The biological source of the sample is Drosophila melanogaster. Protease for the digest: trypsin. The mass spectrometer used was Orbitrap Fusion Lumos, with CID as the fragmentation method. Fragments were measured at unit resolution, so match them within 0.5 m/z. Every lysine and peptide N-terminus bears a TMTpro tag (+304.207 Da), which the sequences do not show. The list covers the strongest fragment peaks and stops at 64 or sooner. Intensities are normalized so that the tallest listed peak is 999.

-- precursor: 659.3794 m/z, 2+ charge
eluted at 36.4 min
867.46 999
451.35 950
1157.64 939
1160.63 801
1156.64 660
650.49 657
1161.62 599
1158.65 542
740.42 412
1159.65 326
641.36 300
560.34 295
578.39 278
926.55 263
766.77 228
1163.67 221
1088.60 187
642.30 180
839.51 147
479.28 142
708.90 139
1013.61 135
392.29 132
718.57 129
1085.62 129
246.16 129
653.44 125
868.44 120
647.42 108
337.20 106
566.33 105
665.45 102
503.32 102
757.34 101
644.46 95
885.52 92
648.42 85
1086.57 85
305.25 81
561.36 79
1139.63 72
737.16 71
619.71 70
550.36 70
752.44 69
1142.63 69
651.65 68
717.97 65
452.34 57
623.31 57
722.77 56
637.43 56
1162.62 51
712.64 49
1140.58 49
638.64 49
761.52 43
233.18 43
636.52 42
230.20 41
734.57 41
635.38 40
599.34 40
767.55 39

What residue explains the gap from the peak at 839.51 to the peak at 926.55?
Difference 87.04, in line with serine (S) (residue mass 87.03).

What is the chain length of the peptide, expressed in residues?
7 residues.

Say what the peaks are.
566.33,y2 +DK
653.44,y3 +S
740.42,y4 +S
839.51,y5 +V
926.55,y6 +S
392.29,b1 +S
479.28,b2 +S
578.39,b3 +V
665.45,b4 +S
752.44,b5 +S
867.46,b6 +D
635.38,y3-H2O
636.52,y3-NH3
560.34,b3-H2O
647.42,b4-H2O
734.57,b5-H2O
550.36,a3
637.43,a4
451.35,y1 or a2
650.49,p-H2O^2+
868.44,b6 M+1

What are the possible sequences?
SSVSSDK
How sure: 99%

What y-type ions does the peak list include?
y2, y3, y4, y5 and y6.

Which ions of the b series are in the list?
b1, b2, b3, b4, b5 and b6.